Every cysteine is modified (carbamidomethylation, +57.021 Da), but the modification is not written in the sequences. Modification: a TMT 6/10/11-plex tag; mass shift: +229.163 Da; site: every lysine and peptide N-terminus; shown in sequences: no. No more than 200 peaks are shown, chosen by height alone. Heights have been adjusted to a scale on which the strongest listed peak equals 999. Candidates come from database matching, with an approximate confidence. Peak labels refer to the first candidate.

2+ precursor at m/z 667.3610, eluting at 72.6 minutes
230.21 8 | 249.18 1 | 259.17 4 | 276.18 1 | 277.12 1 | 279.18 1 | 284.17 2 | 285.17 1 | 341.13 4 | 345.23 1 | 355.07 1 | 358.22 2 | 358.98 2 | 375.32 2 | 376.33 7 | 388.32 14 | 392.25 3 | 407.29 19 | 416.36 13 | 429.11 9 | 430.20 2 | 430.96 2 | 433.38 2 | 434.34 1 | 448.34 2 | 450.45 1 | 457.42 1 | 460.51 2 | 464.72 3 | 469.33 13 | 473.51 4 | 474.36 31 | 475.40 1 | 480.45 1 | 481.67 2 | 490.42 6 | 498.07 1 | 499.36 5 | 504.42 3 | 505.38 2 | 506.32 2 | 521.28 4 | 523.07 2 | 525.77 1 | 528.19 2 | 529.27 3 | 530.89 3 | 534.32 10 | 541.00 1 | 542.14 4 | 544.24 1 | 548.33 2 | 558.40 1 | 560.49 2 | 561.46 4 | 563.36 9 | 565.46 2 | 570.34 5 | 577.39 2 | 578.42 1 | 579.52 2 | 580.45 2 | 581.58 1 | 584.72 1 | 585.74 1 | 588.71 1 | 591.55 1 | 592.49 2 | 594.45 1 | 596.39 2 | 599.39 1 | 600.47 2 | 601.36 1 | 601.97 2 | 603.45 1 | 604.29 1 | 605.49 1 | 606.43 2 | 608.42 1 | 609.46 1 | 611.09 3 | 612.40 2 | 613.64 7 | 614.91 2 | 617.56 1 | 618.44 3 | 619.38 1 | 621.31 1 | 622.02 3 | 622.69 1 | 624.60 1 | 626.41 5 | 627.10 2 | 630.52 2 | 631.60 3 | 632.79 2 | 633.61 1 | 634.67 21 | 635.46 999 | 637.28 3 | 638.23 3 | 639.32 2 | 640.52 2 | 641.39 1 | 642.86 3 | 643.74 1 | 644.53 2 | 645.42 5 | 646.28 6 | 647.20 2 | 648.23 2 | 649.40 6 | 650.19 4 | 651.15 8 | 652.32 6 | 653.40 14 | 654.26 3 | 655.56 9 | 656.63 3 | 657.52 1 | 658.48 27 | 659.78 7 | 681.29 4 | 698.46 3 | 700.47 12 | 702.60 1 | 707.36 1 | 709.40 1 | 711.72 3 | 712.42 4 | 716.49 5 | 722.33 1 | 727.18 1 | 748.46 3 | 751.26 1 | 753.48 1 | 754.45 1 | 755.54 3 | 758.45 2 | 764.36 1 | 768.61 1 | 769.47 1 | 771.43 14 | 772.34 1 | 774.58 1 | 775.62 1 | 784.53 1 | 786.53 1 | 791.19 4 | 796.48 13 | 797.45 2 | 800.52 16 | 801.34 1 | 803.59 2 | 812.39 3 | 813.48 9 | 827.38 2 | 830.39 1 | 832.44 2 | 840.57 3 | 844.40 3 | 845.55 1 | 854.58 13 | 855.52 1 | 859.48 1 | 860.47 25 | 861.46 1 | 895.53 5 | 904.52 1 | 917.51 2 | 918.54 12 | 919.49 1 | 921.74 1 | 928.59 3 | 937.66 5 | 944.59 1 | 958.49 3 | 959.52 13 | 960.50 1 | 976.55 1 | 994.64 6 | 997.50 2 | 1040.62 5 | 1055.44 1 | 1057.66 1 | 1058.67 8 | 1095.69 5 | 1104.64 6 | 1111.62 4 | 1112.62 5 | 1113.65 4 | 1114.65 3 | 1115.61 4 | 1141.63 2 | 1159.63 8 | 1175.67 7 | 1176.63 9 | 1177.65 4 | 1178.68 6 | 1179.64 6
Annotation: 474.36 y(4); 860.47 b(5); 658.48 precursor-H2O(2+); 475.40 y(4) 13C; 861.46 b(5) 13C
Assignment: WM(ox)APEVVTR, probability 90%
Molecular formula: C57[13C]4H97N14[15N]O16S
Share of listed intensity explained: 5%
Cleavages seen: 1 of 8
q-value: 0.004
Precursor neutral mass: 1332.707 Da
Order taken from the database: W1-E5, V6-R9

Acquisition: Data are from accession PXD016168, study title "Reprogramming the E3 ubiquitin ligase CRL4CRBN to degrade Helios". Species: Homo sapiens. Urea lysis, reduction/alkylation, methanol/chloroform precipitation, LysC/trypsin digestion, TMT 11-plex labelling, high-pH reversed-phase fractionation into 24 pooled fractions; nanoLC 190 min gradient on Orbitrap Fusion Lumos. Sample conditions: run type: fraction series; strain: Jurkat; material: cells; health: T-cell acute lymphoblastic leukemia cell line; time: 4 hours; tmt channels: vehicle (DMSO) x3, ALV1 1 µM, ALV2 1 µM; fraction: 23. Protein digestion was performed with trypsin. How were the spectra acquired? On Orbitrap Fusion Lumos, using CID. MS2 resolution: low (0.5 m/z tolerance).